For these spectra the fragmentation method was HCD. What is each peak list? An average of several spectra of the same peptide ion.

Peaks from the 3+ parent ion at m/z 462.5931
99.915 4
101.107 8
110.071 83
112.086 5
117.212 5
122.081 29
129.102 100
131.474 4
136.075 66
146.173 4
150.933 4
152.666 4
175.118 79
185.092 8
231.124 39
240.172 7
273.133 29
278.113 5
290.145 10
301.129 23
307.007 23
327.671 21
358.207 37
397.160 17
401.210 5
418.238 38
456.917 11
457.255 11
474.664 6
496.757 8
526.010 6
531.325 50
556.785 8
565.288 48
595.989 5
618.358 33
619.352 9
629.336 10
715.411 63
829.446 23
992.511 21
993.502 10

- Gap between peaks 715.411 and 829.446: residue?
  Spacing 114.035 -> asparagine (N), residue mass 114.043.

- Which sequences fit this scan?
  KKHYNPSLKDR - 99%

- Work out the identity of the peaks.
  b2(2+) (129.10), H immonium (110.07), y1 (175.12), Y immonium (136.08), y6 (715.41), y4 (531.33), y9(2+) (565.29), y3 (418.24), y6(2+) (358.21), y5 (618.36), int HY-CO (273.13), int HY (301.13), y7 (829.45), b5-NH3(2+) (327.67), y8 (992.51), p-NH3(3+) 13C (457.26), p-NH3(3+) (456.92), y2 (290.15), y10(2+) (629.34), y8 13C (993.50), y5 13C (619.35), y8(2+) (496.76), a1 (101.11), int PS (185.09), b2-NH3 (240.17), y3-NH3 (401.21), R-NH3 immonium (112.09), int YN (278.11)

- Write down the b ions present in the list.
  b2.

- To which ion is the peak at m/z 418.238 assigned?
  Ion: y3. m/z: 418.238. Corresponds to the last 3 residues (KDR), charge 1+.

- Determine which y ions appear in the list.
  y1, y2, y3, y4, y5, y6, y7, y8, y9 and y10.

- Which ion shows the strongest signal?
  The peak at m/z 129.102 is b2(2+): the first 2 residues (KK), charge 2+.